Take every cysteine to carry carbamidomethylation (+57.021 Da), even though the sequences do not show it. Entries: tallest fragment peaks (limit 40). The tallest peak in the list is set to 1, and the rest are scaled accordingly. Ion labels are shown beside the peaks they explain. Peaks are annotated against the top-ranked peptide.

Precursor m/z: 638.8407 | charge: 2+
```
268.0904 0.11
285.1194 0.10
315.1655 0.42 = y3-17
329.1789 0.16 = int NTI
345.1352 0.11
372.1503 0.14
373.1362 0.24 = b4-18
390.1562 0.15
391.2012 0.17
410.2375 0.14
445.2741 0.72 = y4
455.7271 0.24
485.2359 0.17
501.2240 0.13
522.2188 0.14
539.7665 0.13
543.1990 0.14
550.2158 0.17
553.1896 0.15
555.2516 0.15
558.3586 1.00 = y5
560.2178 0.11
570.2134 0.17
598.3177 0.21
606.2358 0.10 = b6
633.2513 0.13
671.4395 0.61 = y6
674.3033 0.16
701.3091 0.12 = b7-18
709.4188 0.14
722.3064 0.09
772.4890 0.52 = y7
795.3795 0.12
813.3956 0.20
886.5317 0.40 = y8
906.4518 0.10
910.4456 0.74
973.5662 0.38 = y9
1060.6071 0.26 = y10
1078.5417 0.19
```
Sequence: DTSSNTIILQGK
Assignment confidence: 0.99
Modified residues: none; Molecular formula: C53H93N15O21; Precursor mass error: -0.2 ppm; Explained intensity: 51%; Bond coverage: 7 of 11; Order not shown by the fragments: D1-T2, L9-K12

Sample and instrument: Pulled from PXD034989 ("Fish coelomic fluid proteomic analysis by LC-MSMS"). The peptides result from digestion with trypsin. Acquired on timsTOF Pro.